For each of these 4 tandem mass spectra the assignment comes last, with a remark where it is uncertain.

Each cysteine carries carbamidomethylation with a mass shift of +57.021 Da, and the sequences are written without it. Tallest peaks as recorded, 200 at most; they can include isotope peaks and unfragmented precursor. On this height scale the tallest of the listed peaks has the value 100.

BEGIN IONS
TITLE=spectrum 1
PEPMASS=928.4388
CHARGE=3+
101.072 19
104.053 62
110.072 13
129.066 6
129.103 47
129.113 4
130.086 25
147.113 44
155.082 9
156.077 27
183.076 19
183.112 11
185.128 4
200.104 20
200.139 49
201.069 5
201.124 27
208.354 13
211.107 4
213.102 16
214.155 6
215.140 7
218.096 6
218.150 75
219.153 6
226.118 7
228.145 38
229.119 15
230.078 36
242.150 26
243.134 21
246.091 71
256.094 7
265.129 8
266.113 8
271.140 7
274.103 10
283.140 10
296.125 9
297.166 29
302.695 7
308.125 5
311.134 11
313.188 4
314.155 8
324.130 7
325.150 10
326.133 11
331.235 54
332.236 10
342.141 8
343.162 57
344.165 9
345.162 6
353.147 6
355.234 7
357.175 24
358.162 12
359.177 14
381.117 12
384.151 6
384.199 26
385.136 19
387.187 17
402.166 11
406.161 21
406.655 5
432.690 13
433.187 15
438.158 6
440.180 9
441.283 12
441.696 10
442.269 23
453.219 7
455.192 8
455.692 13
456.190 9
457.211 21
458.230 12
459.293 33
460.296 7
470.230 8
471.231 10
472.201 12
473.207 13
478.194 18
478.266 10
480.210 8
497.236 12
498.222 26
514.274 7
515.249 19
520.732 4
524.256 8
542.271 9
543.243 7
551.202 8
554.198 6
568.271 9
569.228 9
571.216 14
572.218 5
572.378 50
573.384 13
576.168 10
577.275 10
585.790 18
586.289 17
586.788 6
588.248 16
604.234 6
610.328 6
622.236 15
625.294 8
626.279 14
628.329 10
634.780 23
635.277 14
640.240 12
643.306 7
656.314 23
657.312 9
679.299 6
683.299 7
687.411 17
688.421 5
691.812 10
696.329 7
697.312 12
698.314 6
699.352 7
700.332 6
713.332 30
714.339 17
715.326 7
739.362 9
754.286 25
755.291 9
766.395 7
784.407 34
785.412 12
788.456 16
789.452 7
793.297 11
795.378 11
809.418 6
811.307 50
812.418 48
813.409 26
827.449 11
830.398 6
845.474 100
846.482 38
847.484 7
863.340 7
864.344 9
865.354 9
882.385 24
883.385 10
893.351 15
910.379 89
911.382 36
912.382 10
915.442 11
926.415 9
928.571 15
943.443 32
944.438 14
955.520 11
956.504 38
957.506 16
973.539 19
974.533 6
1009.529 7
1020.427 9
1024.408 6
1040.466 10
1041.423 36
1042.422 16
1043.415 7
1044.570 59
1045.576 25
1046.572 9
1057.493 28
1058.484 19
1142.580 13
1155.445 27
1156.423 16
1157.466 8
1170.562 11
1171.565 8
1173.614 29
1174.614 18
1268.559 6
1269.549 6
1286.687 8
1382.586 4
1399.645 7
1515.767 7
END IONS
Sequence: RAS(ph)SSANGVMNINDLEAQGTDLQIAK, tentative, 60% or RASS(ph)SANGVMNINDLEAQGTDLQIAK, doubtful, 25% or RASSS(ph)ANGVMNINDLEAQGTDLQIAK, doubtful, 10%
Same sequence; the site is what is uncertain.
Peaks accounted for, assuming the first: 147.113 is y1, 218.150 is y2, 331.235 is y3, 459.293 is y4, 572.378 is y5, 687.411 is y6, 788.456 is y7, 845.474 is y8, 973.539 is y9, 1044.570 is y10, 1173.614 is y11, 1286.687 is y12, 1515.767 is y14, 228.145 is b2, 640.240 is b6, 754.286 is b7, 811.307 is b8, 406.161 is b8++, 910.379 is b9, 455.692 is b9++, 1041.423 is b10, 1155.445 is b11, 1268.559 is b12, 634.780 is b12++, 1382.586 is b13, 691.812 is b13++, 129.103 is y1-H2O, 130.086 is y1-NH3, 200.139 is y2-H2O, 201.124 is y2-NH3, 441.283 is y4-H2O, 442.269 is y4-NH3, 827.449 is y8-H2O, 955.520 is y9-H2O, 956.504 is y9-NH3, 478.266 is y9-H2O++, 514.274 is y10-NH3++, 1142.580 is y22-H2O++, 297.166 is b3-H3PO4, 384.199 is b4-H3PO4, 471.231 is b5-H3PO4, 551.202 is b5-H2O, 542.271 is b6-H3PO4, 622.236 is b6-H2O, 656.314 is b7-H3PO4, 713.332 is b8-H3PO4, 793.297 is b8-H2O, 357.175 is b8-H3PO4++, 812.418 is b9-H3PO4, 893.351 is b9-NH3, 943.443 is b10-H3PO4, 1024.408 is b10-NH3, 1057.493 is b11-H3PO4, 1170.562 is b12-H3PO4, 585.790 is b12-H3PO4++, 683.299 is b13-NH3++, 1399.645 is b14-H3PO4, 700.332 is b14-H3PO4++, 1040.466 is b20-NH3++, 129.113 is a1, 882.385 is a9, 185.128 is int. IA, 200.104 is int. AQ, 214.155 is int. LQ-CO, 215.140 is int. LE-CO, 218.096 is int. MN-CO, 229.119 is int. DL, 230.078 is int. ND, 242.150 is int. LQ, 243.134 is int. LE, 246.091 is int. MN, 256.094 is int. GTD-H2O, 271.140 is int. NGV, 274.103 is int. GTD, 313.188 is int. QIA, 343.162 is int. IND, 345.162 is int. VMN, 355.234 is int. LQI, 358.162 is int. DLE, 359.177 is int. MNI, 387.187 is int. GTDL, 402.166 is int. QGTD, 457.211 is int. NIND, 458.230 is int. TDLQ, 472.201 is int. NDLE, 101.072 is immonium Q, 104.053 is immonium M, 219.153 is y2 M+1, 332.236 is y3 M+1, 344.165 is int. IND M+1, 406.655 is b8++ M+1, 456.190 is b9++ M+1, 460.296 is y4 M+1, 573.384 is y5 M+1, 586.289 is b12-H3PO4++ M+1, 586.788 is b12-H3PO4++ M+2, 635.277 is b12++ M+1, 657.312 is b7-H3PO4 M+1, 688.421 is y6 M+1, 714.339 is b8-H3PO4 M+1, 755.291 is b7 M+1, 789.452 is y7 M+1, 813.409 is b9-H3PO4 M+1, 846.482 is y8 M+1, 847.484 is y8 M+2, 883.385 is a9 M+1, 911.382 is b9 M+1, 912.382 is b9 M+2, 944.438 is b10-H3PO4 M+1, 957.506 is y9-NH3 M+1, 974.533 is y9 M+1, 1042.422 is b10 M+1, 1043.415 is b10 M+2, 1045.576 is y10 M+1, 1046.572 is y10 M+2, 1058.484 is b11-H3PO4 M+1, 1171.565 is b12-H3PO4 M+1, 1174.614 is y11 M+1, 1269.549 is b12 M+1

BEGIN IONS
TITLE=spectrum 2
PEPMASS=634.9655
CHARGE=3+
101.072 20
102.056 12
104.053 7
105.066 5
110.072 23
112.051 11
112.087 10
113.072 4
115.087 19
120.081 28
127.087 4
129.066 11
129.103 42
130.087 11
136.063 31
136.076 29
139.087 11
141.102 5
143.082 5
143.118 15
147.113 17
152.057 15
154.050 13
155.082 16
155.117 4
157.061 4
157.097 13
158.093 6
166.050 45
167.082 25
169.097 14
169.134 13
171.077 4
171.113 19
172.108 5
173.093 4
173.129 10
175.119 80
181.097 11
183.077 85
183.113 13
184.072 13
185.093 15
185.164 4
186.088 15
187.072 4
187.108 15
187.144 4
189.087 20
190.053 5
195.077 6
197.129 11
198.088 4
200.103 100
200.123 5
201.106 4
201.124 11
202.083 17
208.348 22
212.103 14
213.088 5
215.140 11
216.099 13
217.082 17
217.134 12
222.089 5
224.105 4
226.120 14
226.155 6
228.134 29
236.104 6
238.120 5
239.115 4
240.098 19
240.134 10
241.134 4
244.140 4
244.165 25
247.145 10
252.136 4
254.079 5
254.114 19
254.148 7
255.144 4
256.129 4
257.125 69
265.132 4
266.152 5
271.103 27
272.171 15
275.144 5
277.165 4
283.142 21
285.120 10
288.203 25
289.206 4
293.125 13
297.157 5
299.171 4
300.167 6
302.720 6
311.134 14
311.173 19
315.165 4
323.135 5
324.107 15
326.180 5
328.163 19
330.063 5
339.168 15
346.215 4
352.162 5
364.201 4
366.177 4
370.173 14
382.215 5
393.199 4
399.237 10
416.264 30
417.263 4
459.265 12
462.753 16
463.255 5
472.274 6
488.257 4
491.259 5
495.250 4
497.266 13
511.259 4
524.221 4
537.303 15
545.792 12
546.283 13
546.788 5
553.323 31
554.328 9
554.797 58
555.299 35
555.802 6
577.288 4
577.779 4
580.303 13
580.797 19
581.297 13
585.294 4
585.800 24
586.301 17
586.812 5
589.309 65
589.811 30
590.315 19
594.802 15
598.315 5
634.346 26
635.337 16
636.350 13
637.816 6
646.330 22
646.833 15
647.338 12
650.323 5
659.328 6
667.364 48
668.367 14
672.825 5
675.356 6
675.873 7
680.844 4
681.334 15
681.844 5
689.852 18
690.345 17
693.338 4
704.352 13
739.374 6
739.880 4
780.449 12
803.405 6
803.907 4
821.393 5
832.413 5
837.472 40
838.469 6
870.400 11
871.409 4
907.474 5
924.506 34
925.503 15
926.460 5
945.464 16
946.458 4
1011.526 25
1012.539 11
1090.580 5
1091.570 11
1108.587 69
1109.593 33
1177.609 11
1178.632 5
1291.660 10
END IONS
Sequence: AQGAVSNS(ph)PSSGLNHQLR, confident, 99%
Modifications: phosphorylation on S8
Precursor error: +0.1 ppm
Explained intensity: 55%
Peaks accounted for: 175.119 is y1, 288.203 is y2, 416.264 is y3, 553.323 is y4, 277.165 is y4++, 667.364 is y5, 780.449 is y6, 837.472 is y7, 924.506 is y8, 462.753 is y8++, 1011.526 is y9, 1108.587 is y10, 554.797 is y10++, 200.103 is b2, 257.125 is b3, 328.163 is b4, 158.093 is y1-NH3, 399.237 is y3-NH3, 200.123 is y3-NH3++, 382.215 is y6-NH3++, 907.474 is y8-NH3, 497.266 is y9-H2O++, 1090.580 is y10-H2O, 1091.570 is y10-NH3, 545.792 is y10-H2O++, 546.283 is y10-NH3++, 1177.609 is y11-H3PO4, 589.309 is y11-H3PO4++, 1291.660 is y12-H3PO4, 646.330 is y12-H3PO4++, 689.852 is y13-H3PO4++, 739.374 is y14-H3PO4++, 803.405 is y16-H3PO4++, 183.077 is b2-NH3, 239.115 is b3-H2O, 240.098 is b3-NH3, 311.134 is b4-NH3, 172.108 is a2, 300.167 is a4, 129.066 is int. GA, 143.118 is int. AV-CO, 157.097 is int. PS-CO, 167.082 is int. PS-H2O, 169.097 is int. VS-H2O, 171.113 is int. AV, 184.072 is int. SN-H2O, 185.093 is int. PS, 186.088 is int. QG, 187.108 is int. VS, 202.083 is int. SN, 228.134 is int. LN, 315.165 is int. GAVS, 101.072 is immonium Q, 110.072 is immonium H, 112.087 is immonium R-NH3, 201.106 is b2 M+1, 289.206 is y2 M+1, 417.263 is y3 M+1, 463.255 is y8++ M+1, 546.788 is y10-NH3++ M+1, 554.328 is y4 M+1, 555.299 is y10++ M+1, 555.802 is y10++ M+2, 589.811 is y11-H3PO4++ M+1, 590.315 is y11-H3PO4++ M+2, 646.833 is y12-H3PO4++ M+1, 647.338 is y12-H3PO4++ M+2, 668.367 is y5 M+1, 690.345 is y13-H3PO4++ M+1, 739.880 is y14-H3PO4++ M+1, 803.907 is y16-H3PO4++ M+1, 838.469 is y7 M+1, 925.503 is y8 M+1, 1012.539 is y9 M+1, 1109.593 is y10 M+1, 1178.632 is y11-H3PO4 M+1

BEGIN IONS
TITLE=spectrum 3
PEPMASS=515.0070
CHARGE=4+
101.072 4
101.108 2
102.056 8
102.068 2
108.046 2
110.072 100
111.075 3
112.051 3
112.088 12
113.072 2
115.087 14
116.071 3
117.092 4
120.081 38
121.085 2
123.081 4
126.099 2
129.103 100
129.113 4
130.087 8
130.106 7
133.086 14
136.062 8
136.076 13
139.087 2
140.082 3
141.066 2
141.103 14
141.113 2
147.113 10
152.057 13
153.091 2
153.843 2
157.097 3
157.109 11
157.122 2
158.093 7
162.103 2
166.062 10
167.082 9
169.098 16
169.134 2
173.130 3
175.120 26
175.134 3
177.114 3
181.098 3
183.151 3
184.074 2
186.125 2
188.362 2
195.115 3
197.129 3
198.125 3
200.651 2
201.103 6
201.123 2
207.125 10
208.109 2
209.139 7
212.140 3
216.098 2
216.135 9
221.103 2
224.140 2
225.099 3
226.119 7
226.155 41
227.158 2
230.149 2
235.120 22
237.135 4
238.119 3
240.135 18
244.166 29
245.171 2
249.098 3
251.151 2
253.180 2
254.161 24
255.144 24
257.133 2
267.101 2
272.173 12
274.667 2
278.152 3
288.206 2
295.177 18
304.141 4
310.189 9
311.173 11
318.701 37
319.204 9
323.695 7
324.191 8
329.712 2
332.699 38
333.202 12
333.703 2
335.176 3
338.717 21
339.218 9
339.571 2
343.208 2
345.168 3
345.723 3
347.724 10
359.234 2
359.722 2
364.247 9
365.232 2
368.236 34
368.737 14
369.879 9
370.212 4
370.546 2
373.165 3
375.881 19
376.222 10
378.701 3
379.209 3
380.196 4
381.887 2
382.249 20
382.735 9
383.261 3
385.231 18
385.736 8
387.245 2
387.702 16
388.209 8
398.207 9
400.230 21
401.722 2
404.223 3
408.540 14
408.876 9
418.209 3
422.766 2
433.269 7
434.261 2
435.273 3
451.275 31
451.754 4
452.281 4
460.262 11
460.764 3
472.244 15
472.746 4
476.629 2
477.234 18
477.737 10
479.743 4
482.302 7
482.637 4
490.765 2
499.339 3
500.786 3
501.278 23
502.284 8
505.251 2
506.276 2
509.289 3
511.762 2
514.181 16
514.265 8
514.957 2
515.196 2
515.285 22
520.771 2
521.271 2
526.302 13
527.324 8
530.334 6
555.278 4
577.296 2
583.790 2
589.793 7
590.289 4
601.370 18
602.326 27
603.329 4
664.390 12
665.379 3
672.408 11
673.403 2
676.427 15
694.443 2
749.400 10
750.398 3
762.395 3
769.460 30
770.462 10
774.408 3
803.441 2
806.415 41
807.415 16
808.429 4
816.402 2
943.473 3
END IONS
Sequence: RKLEHVSS(ph)PHGFTTGAPR, fairly confident, 90% or RKLEHVS(ph)SPHGFTTGAPR, doubtful, 10%
Same sequence; the site is what is uncertain.
Modifications: phosphorylation on S8
Precursor error: -0.7 ppm
Explained intensity: 32%
Peaks accounted for, assuming the first: 175.120 is y1, 272.173 is y2, 343.208 is y3, 400.230 is y4, 501.278 is y5, 602.326 is y6, 749.400 is y7, 806.415 is y8, 943.473 is y9, 472.244 is y9++, 520.771 is y10++, 664.390 is b5, 332.699 is b5++, 157.109 is y1-H2O, 158.093 is y1-NH3, 254.161 is y2-H2O, 255.144 is y2-NH3, 511.762 is y10-H2O++, 555.278 is y11-H3PO4++, 323.695 is b5-H2O++, 460.262 is b8-H3PO4++, 129.113 is a1, 226.119 is int. GAP, 380.196 is int. LEH, 101.108 is immonium K, 102.056 is immonium E, 110.072 is immonium H, 112.088 is immonium R-NH3, 120.081 is immonium F, 111.075 is immonium H M+1, 121.085 is immonium F M+1, 333.202 is b5++ M+1, 333.703 is b5++ M+2, 460.764 is b8-H3PO4++ M+1, 472.746 is y9++ M+1, 502.284 is y5 M+1, 521.271 is y10++ M+1, 603.329 is y6 M+1, 750.398 is y7 M+1, 807.415 is y8 M+1, 808.429 is y8 M+2

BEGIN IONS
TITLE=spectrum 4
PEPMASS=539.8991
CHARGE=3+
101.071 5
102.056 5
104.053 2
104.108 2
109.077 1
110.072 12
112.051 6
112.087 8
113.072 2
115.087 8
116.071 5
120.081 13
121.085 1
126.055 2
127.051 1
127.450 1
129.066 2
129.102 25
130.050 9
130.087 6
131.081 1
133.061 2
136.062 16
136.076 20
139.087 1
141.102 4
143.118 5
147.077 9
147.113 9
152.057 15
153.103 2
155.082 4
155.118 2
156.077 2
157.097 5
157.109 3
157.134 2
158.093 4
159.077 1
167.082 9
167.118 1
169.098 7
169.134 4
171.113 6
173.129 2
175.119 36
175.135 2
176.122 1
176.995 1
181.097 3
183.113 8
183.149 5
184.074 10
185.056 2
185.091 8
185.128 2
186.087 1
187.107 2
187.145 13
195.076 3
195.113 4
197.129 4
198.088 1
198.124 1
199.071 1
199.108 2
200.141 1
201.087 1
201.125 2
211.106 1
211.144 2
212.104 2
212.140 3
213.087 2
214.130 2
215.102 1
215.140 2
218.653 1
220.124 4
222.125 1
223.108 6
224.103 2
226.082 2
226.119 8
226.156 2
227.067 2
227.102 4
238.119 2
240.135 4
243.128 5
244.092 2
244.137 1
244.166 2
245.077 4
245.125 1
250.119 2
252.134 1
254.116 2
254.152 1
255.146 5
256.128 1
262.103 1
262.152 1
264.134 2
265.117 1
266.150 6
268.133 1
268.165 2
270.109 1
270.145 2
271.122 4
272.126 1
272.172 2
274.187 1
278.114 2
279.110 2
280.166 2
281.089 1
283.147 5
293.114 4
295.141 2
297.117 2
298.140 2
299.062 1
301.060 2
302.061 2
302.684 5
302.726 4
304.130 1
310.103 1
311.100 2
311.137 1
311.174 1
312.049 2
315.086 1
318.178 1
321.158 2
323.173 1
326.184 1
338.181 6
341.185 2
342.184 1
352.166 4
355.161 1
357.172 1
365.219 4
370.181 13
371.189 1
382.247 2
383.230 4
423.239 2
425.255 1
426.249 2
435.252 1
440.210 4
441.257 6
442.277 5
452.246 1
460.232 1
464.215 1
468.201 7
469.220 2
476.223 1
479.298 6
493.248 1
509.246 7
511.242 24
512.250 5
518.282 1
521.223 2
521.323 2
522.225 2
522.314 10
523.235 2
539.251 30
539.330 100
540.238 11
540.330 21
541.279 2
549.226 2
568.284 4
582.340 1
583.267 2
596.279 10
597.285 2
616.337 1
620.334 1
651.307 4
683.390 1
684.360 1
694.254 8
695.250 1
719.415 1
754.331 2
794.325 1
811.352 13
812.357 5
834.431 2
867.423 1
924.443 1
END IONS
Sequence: RGSS(ph)PELGGNNMYR, leaning, 65% or RGS(ph)SPELGGNNMYR, doubtful, 35%
Same sequence; the site is what is uncertain.
Peaks accounted for, assuming the first: 175.119 is y1, 338.181 is y2, 469.220 is y3, 583.267 is y4, 754.331 is y6, 811.352 is y7, 924.443 is y8, 214.130 is b2, 694.254 is b6, 157.109 is y1-H2O, 158.093 is y1-NH3, 321.158 is y2-NH3, 794.325 is y7-NH3, 370.181 is b4-H3PO4, 596.279 is b6-H3PO4, 357.172 is int. ELGG, 102.056 is immonium E, 104.053 is immonium M, 112.087 is immonium R-NH3, 136.076 is immonium Y, 176.122 is y1 M+1, 371.189 is b4-H3PO4 M+1, 597.285 is b6-H3PO4 M+1, 695.250 is b6 M+1, 812.357 is y7 M+1

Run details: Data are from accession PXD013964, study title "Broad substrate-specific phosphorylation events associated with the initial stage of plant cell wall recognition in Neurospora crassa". The specimen is from Neurospora crassa. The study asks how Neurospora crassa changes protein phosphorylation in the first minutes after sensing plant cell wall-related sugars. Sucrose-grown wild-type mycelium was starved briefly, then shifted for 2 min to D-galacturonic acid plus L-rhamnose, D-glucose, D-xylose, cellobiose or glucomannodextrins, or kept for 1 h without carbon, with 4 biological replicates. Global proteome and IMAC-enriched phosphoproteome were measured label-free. Acquired on Q Exactive.